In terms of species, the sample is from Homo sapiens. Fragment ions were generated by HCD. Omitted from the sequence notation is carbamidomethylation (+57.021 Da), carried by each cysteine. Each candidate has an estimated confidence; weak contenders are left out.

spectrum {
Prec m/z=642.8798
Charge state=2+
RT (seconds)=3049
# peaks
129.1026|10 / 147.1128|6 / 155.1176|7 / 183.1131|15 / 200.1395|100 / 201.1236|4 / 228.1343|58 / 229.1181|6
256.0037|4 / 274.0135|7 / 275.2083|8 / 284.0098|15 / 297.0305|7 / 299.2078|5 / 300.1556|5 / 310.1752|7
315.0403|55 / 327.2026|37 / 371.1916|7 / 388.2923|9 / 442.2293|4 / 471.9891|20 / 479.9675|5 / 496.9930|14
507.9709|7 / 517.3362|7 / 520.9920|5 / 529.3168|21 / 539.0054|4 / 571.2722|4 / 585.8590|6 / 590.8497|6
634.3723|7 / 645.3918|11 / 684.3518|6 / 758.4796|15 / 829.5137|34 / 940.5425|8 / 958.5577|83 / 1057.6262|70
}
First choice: NLVEALQELKK
Estimated confidence: secure
Elemental formula: C57H101N15O18
Calculated monoisotopic mass: 1283.7449 Da
Precursor error: +0.1 ppm
Share of listed intensity explained: 75%
Source protein: Transcription elongation factor A N-terminal and central domain-containing protein 2 (TCEANC2, Q96MN5)
Residues: 58-68
Species: Homo sapiens
Precursor neutral mass: 1283.745 Da
Fragment ions: y1+ +K 147.1128, y2+ +K 275.2083, y3+ +L 388.2923, y4+ +E 517.3362, y5+ +Q 645.3918, y6+ +L 758.4796, y7+ +A 829.5137, y8+ +E 958.5577, y9+ +V 1057.6262, y9++ 529.3168, y10++ +L 585.8590, b2+ +NL 228.1343, b3+ +V 327.2026, y1-H2O+ 129.1026, y8-H2O+ 940.5425, b3-NH3+ 310.1752, a2+ 200.1395, a3+ 299.2078, p-NH3++ 634.3723, int. VE-CO 201.1236, int. VE 229.1181, int. VEA 300.1556, int. LQE 371.1916, int. EALQ 442.2293